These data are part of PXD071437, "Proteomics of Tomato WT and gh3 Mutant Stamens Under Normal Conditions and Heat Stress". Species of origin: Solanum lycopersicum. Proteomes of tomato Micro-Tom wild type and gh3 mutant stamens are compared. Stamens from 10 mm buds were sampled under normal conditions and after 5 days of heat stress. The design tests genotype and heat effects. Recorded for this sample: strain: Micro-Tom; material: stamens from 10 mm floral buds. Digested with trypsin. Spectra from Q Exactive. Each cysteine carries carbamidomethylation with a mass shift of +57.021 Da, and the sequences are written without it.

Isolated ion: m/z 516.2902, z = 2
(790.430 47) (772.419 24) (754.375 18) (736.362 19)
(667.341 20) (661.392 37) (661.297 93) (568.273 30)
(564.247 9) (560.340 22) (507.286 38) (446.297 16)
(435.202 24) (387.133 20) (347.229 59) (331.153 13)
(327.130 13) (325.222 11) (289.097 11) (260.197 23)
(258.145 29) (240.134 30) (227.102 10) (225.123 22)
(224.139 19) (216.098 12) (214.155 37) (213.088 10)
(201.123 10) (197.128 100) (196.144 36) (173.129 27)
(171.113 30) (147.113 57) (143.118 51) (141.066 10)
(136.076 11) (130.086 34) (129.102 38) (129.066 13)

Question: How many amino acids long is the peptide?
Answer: 9 residues.

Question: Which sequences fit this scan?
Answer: QLETNVSLK (confidence 99%)

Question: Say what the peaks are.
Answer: 347.229 (y3+), 147.113 (y1+), 790.430 (y7+), 129.102 (y1-H2O+), 507.286 (precursor-H2O++), 214.155 (a2+), 661.392 (y6+), 130.086 (y1-NH3+), 568.273 (b5-H2O+), 173.129 (int SL-CO), 772.419 (y7-H2O+), 260.197 (y2+), 225.123 (b2-NH3+), 560.340 (y5+), 667.341 (b6-H2O+), 224.139 (b2-H2O+), 754.375 (b7-H2O+), 446.297 (y4+), 216.098 (int TN), 201.123 (int SL)
Probable second peptide in the scan: GLSIPECQK [z=2] - 171.113 (b2+), 258.145 (b3+), 435.202 (y3+), 564.247 (y4+), 661.297 (y5+)